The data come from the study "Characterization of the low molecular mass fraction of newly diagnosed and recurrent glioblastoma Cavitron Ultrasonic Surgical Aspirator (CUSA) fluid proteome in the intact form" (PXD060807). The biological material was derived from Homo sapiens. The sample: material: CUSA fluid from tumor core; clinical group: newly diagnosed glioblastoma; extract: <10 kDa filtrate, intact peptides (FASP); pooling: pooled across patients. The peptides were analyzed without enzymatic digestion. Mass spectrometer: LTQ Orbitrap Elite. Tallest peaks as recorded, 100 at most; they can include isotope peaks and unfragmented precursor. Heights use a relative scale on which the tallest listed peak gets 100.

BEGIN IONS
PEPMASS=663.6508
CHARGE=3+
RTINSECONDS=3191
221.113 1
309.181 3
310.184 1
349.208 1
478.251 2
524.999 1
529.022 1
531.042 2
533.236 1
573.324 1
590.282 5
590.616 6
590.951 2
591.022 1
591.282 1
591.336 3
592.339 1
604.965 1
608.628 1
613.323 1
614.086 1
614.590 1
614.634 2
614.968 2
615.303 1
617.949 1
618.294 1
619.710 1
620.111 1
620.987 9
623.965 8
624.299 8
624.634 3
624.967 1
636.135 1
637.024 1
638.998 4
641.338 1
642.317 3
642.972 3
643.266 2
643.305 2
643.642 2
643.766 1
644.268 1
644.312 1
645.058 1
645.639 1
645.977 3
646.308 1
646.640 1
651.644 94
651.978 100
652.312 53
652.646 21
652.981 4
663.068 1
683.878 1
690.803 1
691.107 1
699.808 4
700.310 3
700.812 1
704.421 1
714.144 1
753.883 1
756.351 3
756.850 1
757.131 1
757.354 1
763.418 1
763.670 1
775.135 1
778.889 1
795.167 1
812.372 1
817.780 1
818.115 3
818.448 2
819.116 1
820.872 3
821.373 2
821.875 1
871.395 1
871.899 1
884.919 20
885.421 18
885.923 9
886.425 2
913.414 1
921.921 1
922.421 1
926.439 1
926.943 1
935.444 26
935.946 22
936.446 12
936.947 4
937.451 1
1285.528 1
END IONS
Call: KTPEDGDYSYEIIEKTT (probable, 90%)
Theoretical neutral mass: 1987.9262 Da; Precursor error: +2.2 ppm; Share of listed intensity explained: 29%; Bonds covered: 6 of 16; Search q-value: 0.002; Protein: Microtubule-associated protein 1B (MAP1B, P46821); Position in protein: 1931-1947; Species: Homo sapiens; Stretches of unproven order: K1-E11
Annotated peaks:
221.113  y2
349.208  y3
478.251  y4
573.324  y5-H2O
591.336  y5
592.339  y5 M+1
643.266  b11(2+)
643.766  b11(2+) M+1
644.268  b11(2+) M+2
690.803  b12-H2O(2+)
699.808  b12(2+)
700.310  b12(2+) M+1
700.812  b12(2+) M+2
704.421  y6
756.351  b13(2+)
756.850  b13(2+) M+1
757.354  b13(2+) M+2
820.872  b14(2+)
821.373  b14(2+) M+1
821.875  b14(2+) M+2
871.395  y15-H2O(2+)
871.899  y15-H2O(2+) M+1
884.919  b15(2+)
885.421  b15(2+) M+1
885.923  b15(2+) M+2
886.425  b15(2+) M+3
921.921  y16-H2O(2+)
922.421  y16-H2O(2+) M+1
926.439  b16-H2O(2+)
926.943  b16-H2O(2+) M+1
935.444  b16(2+)
935.946  b16(2+) M+1
936.446  b16(2+) M+2
936.947  b16(2+) M+3
1285.528  b11